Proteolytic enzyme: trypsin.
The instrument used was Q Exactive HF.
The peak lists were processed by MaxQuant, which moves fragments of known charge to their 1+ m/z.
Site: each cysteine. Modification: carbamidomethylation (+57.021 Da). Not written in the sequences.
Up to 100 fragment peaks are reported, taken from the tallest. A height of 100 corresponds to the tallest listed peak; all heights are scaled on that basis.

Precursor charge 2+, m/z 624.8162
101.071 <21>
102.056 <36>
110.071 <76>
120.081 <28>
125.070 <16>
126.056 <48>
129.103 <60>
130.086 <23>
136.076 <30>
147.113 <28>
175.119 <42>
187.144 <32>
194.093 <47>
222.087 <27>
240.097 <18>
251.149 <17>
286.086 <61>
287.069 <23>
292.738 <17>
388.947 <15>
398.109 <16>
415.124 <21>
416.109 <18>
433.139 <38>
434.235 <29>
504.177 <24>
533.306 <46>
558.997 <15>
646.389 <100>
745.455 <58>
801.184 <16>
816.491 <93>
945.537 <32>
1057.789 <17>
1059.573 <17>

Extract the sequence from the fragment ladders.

Precursor m/z = 624.8162, charge = 2+, neutral mass = 1247.618 Da.

Take water plus a proton (19.018) as the start and read the y series from the C-terminus:
y1 175.119: +156.101 = R
y ion 434.235: +259.116 = maybe C(+57.02) + V, or K + M, or M + Q; order not shown
y ion 533.306: +99.071 = V
y ion 646.389: +113.083 = L/I
y ion 745.455: +99.066 = V
y ion 816.491: +71.036 = A
y ion 945.537: +129.046 = E
y ion 1059.573: +114.036 = N
From the last y ion to the whole peptide (MH+): 189.05 = M(+15.99) with the terminal +42.01

b ions in order from the N-terminus, measured from a proton (1.007):
b ion 433.139: +432.132 = a gap that this step does not resolve
b ion 504.177: +71.038 = A

These steps get as far as [Acetyl]-M[Oxidation]NEAVLV[gap 259.116]R, leaving the gaps open. L = Leu or Ile.

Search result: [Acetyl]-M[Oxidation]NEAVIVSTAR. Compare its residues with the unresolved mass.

259.116 Da is STA, whose residues add up to 259.117.
The whole peptide comes to 1247.618 Da, against 1247.618 measured.

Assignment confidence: 99%
Annotation: 646.389 is y6+, 816.491 is y8+, 286.086 is b2-H2O+, 745.455 is y7+, 533.306 is y5+, 175.119 is y1+, 433.139 is b3+, 102.056 is immonium E, 945.537 is y9+, 434.235 is y4+, 504.177 is b4+, 287.069 is b2-NH3+, 415.124 is b3-H2O+, 416.109 is b3-NH3+, 240.097 is b2-CH4SO+, 1059.573 is y10+